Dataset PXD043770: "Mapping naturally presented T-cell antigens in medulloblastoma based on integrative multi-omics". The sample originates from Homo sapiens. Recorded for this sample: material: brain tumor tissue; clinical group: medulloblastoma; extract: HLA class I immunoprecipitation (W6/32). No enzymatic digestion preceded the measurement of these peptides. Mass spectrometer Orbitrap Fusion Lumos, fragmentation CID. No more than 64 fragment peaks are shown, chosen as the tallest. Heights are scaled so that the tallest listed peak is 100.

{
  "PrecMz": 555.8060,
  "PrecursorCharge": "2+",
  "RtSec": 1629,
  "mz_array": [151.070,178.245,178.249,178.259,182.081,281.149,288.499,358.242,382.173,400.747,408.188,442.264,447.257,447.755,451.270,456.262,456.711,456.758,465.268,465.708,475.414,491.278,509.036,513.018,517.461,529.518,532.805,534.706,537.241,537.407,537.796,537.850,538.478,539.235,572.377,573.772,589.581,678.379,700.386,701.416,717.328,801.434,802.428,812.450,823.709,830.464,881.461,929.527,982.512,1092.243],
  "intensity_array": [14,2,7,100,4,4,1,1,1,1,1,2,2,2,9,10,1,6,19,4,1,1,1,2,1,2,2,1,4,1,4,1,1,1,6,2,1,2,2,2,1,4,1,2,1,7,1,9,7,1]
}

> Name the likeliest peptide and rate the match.
KTKTIEEVY
Probability correct: 99%

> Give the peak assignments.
{"182.081": "y(1)+", "281.149": "y(2)+", "358.242": "b(3)+", "442.264": "b(4)-NH3+", "456.262": "b(8)-H2O++", "456.758": "b(8)-NH3++", "465.268": "b(8)++", "539.235": "y(4)+", "572.377": "b(5)+", "701.416": "b(6)+", "812.450": "b(7)-H2O+", "830.464": "b(7)+", "881.461": "y(7)+", "929.527": "b(8)+", "982.512": "y(8)+"}

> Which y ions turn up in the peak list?
y1, y2, y4, y7 and y8.

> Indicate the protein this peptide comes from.
Protein NOXP20 (FAM114A1, Q8IWE2), residues 436 to 444.